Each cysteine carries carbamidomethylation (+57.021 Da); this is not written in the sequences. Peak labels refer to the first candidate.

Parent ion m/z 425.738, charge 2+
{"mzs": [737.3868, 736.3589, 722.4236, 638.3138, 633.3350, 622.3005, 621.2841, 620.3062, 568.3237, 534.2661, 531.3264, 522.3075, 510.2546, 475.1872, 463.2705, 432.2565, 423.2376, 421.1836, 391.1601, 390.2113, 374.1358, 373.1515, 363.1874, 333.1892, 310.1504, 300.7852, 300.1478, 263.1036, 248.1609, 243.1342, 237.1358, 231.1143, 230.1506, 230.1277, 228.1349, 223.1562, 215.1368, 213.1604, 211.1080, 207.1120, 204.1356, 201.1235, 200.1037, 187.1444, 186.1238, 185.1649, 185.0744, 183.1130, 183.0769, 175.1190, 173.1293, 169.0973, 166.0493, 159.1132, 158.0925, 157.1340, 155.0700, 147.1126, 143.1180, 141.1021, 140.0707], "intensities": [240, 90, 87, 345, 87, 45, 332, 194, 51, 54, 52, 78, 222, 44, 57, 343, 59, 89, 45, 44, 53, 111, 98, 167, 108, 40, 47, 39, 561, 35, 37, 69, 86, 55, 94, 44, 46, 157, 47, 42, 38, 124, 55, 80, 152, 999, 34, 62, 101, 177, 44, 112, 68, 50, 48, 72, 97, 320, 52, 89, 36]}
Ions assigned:
m/z 147.1126: y1
m/z 248.1609: y2
m/z 363.1874: y3
m/z 510.2546: y4
m/z 638.3138: y5
m/z 737.3868: y6
m/z 213.1604: b2
m/z 230.1506: y2-H2O
m/z 620.3062: y5-H2O
m/z 621.2841: y5-NH3
m/z 185.1649: a2
m/z 228.1349: internal VQ
m/z 263.1036: internal FD
m/z 391.1601: internal QFD
Putative peptide: LVQFDTK (99%)
Modifications: none
Calculated mass: 849.4596 Da
Intensity explained: 51%
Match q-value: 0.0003
Protein match: Mitochondrial amidoxime reducing component 2 (Mtarc2, O88994)
Position in protein: 179-185
Residues the ladder does not order: none

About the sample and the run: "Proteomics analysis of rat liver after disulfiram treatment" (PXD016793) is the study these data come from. Origin (species): Rattus norvegicus. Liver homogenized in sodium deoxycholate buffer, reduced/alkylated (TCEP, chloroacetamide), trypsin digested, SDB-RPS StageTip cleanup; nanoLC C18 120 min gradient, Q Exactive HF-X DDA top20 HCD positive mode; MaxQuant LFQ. The sample: strain: Sprague-Dawley; material: liver; treatment: disulfiram; dose: 100 mg/kg body weight; medium: standard diet; time: 12 weeks. Digested with trypsin. Fragmentation method: HCD.